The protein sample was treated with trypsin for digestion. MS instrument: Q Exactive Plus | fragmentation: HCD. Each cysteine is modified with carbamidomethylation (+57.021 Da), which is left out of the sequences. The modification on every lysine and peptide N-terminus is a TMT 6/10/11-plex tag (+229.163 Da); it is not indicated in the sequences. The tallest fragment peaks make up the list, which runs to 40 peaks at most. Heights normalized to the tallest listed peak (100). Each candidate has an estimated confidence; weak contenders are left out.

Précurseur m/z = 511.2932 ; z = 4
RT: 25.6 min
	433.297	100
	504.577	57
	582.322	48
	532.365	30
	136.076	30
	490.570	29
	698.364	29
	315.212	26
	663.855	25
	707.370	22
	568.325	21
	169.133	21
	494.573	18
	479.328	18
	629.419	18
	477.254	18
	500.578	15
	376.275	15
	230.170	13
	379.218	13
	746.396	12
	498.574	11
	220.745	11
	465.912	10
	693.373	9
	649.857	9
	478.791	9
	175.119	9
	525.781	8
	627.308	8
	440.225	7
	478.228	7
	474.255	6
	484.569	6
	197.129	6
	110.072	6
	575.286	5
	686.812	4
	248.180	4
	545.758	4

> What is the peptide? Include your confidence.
{"LSHDRDPIYSPVGK": "high"}

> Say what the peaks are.
376.275 → y(1)
433.297 → y(2)
532.365 → y(3)
629.419 → y(4)
315.212 → y(4)^2+
477.254 → b(6)^2+
525.781 → b(7)^2+
582.322 → b(8)^2+
663.855 → b(9)^2+
707.370 → b(10)^2+
698.364 → b(10)-H2O^2+
169.133 → internal PV-CO
197.129 → internal PV
110.072 → imm(H)
136.076 → imm(Y)
230.170 → tag ion

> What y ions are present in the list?
y1, y2, y3 and y4.

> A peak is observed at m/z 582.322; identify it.
The signal at m/z 582.322 corresponds to b(8)^2+, namely the first 8 residues (LSHDRDPI), charge 2+.